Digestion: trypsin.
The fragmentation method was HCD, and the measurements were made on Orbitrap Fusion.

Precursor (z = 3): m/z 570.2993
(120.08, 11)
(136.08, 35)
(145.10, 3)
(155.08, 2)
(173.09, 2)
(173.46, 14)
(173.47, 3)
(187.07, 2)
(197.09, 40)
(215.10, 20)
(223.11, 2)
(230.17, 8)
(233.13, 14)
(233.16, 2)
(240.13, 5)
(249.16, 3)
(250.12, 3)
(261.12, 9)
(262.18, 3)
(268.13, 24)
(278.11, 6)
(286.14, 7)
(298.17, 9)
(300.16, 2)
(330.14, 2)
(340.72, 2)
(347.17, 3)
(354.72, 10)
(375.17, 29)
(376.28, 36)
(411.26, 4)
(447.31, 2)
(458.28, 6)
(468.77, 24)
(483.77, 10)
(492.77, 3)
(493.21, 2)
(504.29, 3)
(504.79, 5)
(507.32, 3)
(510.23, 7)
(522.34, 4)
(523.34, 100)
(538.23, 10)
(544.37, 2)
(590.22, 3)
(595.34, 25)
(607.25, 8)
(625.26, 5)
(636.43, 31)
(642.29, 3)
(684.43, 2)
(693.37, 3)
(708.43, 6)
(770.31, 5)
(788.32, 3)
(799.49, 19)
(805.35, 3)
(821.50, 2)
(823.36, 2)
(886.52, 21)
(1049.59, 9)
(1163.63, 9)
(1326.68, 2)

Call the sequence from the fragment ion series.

For precursor m/z 570.2993 and charge 3+: neutral mass 1707.876 Da.

The y series goes from the C-terminus, and its starting value is water plus a proton (19.018):
y1 376.28: +357.26 = K(+229.16)
y2 523.34: +147.06 = F
y3 636.43: +113.09 = L/I
y4 799.49: +163.06 = Y
y5 886.52: +87.03 = S
y6 1049.59: +163.07 = Y
y7 1163.63: +114.04 = N
y8 1326.68: +163.05 = Y
Interval from the last y ion to the full peptide (MH+): 382.20 = a gap (residues unknown)

b series, N-terminal end first, starting from the mass of a proton (1.007):
b2 215.10: +214.09 = a gap that may be D + V (this step gives no order)
b3 286.14: +71.04 = A
b(n) 823.36: +537.22 = a gap (residues unknown)

b 286.14 plus y 1326.68 differs from the neutral mass plus two protons by 97.07 = P

So far the sequence reads [gap 214.09]APYNYSYLFK[TMT6plex], with masses in place of the unread parts. Each L may be isoleucine.

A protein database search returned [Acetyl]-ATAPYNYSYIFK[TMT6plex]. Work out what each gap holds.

214.09 Da is [Acetyl]-AT, whose residues add up to 214.095.
Whole peptide: calculated 1707.871 Da, measured 1707.876.

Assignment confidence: firm, 99%
Ion assignments:
523.34,y2
197.09,b2-H2O
376.28,y1
136.08,immonium Y
636.43,y3
375.17,int. PYN
268.13,b3-H2O
886.52,y5
215.10,b2
799.49,y4
233.13,int. PY-CO
120.08,immonium F
538.23,int. PYNY
261.12,int. PY
1049.59,y6
1163.63,y7
230.17,tag ion
286.14,b3
278.11,int. YN
625.26,int. PYNYS
250.12,int. YN-CO
262.18,y2++
145.10,int. TA-CO
805.35,b7-H2O
788.32,int. PYNYSY
642.29,b6-H2O
823.36,b7
155.08,int. TA-H2O
173.09,int. TA
1326.68,y8